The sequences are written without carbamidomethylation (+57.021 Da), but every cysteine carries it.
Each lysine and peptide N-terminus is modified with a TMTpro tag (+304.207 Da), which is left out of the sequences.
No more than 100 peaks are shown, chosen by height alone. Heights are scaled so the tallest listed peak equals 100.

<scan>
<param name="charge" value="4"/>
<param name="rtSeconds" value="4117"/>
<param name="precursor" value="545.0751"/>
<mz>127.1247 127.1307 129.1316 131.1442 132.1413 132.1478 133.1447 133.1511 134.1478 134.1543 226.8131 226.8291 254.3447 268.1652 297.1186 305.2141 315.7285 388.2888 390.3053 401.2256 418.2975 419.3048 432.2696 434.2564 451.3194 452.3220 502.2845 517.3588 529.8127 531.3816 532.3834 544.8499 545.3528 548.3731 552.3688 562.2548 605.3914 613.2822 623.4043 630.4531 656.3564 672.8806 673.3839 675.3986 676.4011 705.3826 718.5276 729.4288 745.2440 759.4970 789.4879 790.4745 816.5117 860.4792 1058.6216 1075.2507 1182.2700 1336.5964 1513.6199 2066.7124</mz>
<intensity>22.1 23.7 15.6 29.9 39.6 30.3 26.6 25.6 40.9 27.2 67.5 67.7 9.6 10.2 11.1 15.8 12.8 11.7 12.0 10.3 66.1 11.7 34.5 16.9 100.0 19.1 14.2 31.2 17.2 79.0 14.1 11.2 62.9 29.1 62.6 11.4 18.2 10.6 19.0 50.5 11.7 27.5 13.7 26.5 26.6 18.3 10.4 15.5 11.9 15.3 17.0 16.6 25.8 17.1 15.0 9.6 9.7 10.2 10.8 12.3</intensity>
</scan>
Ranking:
- IIVEGANGPITNAATK (secure)
Formula: C84[13C]14H167N21[15N]4O29 | Calculated mass: 2176.2713 Da | Bond coverage: 9 of 15 | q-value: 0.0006 | Protein's organism: Bdellovibrio bacteriovorus | Neutral mass: 2176.271 Da
Peak annotations:
mz,ion
127.1247,tag reporter
127.1307,tag reporter
129.1316,tag reporter
131.1442,tag reporter
132.1413,tag reporter
132.1478,tag reporter
133.1447,tag reporter
133.1511,tag reporter
134.1478,tag reporter
134.1543,tag reporter
268.1652,int. GPI
305.2141,whole tag
390.3053,a1
418.2975,b1
419.3048,b1 13C
451.3194,y1
452.3220,y1 13C
531.3816,b2
532.3834,b2 13C
552.3688,y2
605.3914,y3-H2O
623.4043,y3
630.4531,b3
672.8806,y11-NH3++
673.3839,y11-NH3++ 13C
759.4970,b4
790.4745,y5-H2O
816.5117,b5
1058.6216,b8

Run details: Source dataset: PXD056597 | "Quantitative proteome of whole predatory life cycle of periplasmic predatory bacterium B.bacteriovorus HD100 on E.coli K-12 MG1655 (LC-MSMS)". Taxon: Bdellovibrio bacteriovorus HD100. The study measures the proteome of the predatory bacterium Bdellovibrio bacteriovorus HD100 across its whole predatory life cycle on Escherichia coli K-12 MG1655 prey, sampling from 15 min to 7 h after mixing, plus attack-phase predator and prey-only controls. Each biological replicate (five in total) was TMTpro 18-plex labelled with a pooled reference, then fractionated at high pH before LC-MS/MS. Sample conditions: strain: HD100 and K-12 MG1655; material: cell pellet; genotype: wild type; medium: Ca/HEPES buffer. Enzymatic digestion was performed using trypsin. The peptides were measured on Orbitrap Fusion Lumos.